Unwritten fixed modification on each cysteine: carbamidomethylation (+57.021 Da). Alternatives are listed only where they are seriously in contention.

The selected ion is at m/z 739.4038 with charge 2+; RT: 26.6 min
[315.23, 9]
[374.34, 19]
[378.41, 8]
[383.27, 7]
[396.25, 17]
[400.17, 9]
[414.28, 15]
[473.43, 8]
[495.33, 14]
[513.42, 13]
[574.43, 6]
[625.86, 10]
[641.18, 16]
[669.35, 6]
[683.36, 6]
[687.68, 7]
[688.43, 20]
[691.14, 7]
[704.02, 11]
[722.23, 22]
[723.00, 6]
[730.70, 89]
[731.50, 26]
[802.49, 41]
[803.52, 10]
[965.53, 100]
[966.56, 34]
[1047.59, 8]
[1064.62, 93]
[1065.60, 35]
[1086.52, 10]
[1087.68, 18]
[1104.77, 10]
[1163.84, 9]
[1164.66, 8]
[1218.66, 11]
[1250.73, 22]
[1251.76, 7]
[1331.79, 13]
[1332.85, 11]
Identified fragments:
374.34 y3 +NIK
473.43 y4 +V
574.43 y5 +T
688.43 y6 +N
802.49 y7 +N
965.53 y8 +Y
1064.62 y9 +V
1163.84 y10 +V
1250.73 y11 +S
625.86 y11++
683.36 y12++ +N
315.23 b3 +INS
414.28 b4 +V
513.42 b5 +V
1218.66 b11
1331.79 b12 +I
1047.59 y9-NH3
396.25 b4-H2O
495.33 b5-H2O
1086.52 b10-H2O
1087.68 b10-NH3
730.70 precursor-H2O++
803.52 y7 isotope
966.56 y8 isotope
1065.60 y9 isotope
1164.66 y10 isotope
1251.76 y11 isotope
1332.85 b12 isotope
Likeliest peptide: INSVVYNNTVNIK [near certain, 99%]
PTMs: none | Molecular formula: C65H108N18O21 | Calculated monoisotopic mass: 1476.7936 Da | Intensity explained: 83% | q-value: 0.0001 | Residues whose order the peaks leave open: none

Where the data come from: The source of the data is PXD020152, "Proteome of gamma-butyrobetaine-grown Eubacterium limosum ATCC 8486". The analysed material came from Eubacterium limosum. Experimental condition: strain: ATCC 8486; genome: CP019962.1; material: cells; treatment: gamma-butyrobetaine as growth substrate; dose: 50 mM; medium: defined anaerobic low salt medium. The proteins were cleaved with trypsin. The measurements were made on Orbitrap Fusion. Fragment m/z values are accurate only to about 0.5.